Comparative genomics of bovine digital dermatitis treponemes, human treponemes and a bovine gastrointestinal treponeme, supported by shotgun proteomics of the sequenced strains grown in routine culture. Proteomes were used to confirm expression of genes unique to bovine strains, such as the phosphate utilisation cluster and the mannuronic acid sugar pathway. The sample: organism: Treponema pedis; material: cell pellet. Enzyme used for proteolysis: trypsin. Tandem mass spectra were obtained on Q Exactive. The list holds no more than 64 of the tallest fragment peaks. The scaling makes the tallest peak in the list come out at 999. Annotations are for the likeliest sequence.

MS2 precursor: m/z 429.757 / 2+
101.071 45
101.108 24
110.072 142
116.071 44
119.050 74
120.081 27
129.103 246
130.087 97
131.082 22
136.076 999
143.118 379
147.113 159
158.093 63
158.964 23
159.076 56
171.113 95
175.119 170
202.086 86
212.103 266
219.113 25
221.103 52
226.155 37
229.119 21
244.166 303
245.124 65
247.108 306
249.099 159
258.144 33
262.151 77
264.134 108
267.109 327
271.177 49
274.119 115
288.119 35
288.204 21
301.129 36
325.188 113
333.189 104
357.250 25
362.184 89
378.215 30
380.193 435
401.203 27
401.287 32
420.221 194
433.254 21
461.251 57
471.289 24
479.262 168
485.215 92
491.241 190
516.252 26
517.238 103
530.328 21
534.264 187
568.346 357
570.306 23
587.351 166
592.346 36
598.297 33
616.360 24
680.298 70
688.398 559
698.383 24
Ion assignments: [(143.118, "a2+"), (158.093, "y1-NH3+"), (171.113, "b2+"), (175.119, "y1+"), (244.166, "a3+"), (258.144, "VTG internal"), (271.177, "y2-NH3+"), (288.119, "TGE internal"), (288.204, "y2+"), (401.203, "TGEI internal"), (401.287, "y3+"), (530.328, "y4+"), (587.351, "y5+"), (688.398, "y6+")]
Potential peptides:
* AVTGEIIR 0.99
Elemental formula: C37H67N11O12; Monoisotopic mass: 857.4971 Da; Matched intensity: 24%; Bond coverage: 6 of 7; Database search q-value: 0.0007; From protein: V-type ATP synthase alpha chain (atpA, S5ZNT4); Location: 40-47; Observed mass: 857.499 Da
Likely interfering peptide: EHIVIYNSASR (3+), giving y2+ 262.151, b2+ 267.109, y3+ 333.189, b3+ 380.193, y4+ 420.221, b4+ 479.262, y5+ 534.264, b5+ 592.346